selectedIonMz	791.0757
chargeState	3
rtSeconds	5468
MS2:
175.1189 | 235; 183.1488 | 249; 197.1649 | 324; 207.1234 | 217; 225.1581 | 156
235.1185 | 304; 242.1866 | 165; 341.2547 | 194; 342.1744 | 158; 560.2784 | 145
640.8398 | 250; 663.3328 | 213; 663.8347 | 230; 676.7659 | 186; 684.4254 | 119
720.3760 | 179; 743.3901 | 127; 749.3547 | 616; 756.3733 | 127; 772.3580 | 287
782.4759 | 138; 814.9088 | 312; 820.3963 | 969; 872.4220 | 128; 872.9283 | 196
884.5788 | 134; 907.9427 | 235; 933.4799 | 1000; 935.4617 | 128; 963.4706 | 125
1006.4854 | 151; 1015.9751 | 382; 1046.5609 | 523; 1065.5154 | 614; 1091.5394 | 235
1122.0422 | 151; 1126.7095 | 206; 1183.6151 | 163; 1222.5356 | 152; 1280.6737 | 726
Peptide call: KIVSEADGYQPHLIAPEQGYR (confident, 99%)
PTMs: none
Molecular formula: C106H163N29O33
Monoisotopic mass: 2370.1968 Da
Explained intensity: 76%
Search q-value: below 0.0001
Precursor neutral mass: 2370.205 Da
Assigned peaks: y1 175.1189; int. PH-28 207.1234; b2-17 225.1581; int. PH 235.1185; b2 242.1866; b3 341.2547; y11(2+) 640.8398; b12(2+) 663.3328; b12(2+) iso1 663.8347; b7 743.3901; y6 749.3547; y14(2+) 814.9088; y7 820.3963; y15(2+) 872.4220; y15(2+) iso1 872.9283; y16(2+) 907.9427; y8 933.4799; b9 963.4706; y18(2+) 1015.9751; y9 1046.5609; y19(2+) 1065.5154; b10 1091.5394; y20(2+) 1122.0422; y10 1183.6151; y11 1280.6737

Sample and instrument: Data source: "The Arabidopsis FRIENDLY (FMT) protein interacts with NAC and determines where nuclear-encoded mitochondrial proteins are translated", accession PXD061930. organism=Arabidopsis thaliana. The sample: material: seedlings; time: 8 days growth, 6 h biotin labelling; medium: liquid medium; extract: streptavidin-purified biotinylated proteins, on-bead trypsin digest. The peptides result from digestion with trypsin. Source instrument: Q Exactive Plus.